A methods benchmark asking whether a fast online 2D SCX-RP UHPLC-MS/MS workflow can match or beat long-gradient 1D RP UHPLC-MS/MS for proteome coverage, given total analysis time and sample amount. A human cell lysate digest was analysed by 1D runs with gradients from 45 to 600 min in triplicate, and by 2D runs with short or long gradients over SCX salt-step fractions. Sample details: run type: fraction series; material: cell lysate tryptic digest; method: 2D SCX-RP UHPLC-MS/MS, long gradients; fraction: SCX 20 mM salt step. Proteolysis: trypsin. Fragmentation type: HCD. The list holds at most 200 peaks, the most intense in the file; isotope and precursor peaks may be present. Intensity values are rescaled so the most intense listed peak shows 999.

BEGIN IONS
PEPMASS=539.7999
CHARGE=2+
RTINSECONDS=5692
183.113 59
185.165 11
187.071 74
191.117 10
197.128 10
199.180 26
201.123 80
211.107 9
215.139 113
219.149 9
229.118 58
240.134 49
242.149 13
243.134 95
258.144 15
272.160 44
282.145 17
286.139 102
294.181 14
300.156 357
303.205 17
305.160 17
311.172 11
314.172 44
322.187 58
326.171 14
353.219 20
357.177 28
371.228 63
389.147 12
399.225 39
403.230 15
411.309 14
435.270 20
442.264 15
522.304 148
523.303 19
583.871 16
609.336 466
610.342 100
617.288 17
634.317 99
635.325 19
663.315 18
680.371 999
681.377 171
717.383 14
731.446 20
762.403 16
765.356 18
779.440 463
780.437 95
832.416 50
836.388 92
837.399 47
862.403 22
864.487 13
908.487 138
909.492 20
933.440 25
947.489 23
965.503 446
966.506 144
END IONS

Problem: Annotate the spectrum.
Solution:
ion	m/z
SL-H2O internal	183.11
GQ(+0.98) internal	187.07
SL internal	201.12
Q(+0.98)V internal	229.12
VAS-H2O internal	240.13
VAS internal	258.14
a3	272.16
b3-H2O	282.15
GQ(+0.98)V internal	286.14
b3	300.16
y2-NH3	305.16
y2	322.19
GQ(+0.98)VA internal	357.18
a4	371.23
b4	399.23
y3	435.27
y4	522.30
y4 isotope	523.30
y5	609.34
y5 isotope	610.34
y6	680.37
y6 isotope	681.38
y7	779.44
y7 isotope	780.44
y8	908.49
y8 isotope	909.49
y9-H2O	947.49
y9	965.50
y9 isotope	966.51

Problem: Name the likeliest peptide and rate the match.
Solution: LGQ(+0.98)VASSLFR, 0.99

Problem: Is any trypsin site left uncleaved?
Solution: No site was missed.

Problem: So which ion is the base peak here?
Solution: The annotation at m/z 680.371 is y6, which stands for the last 6 residues (ASSLFR), charge 1+.

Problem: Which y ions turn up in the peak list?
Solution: y2, y3, y4, y5, y6, y7, y8 and y9.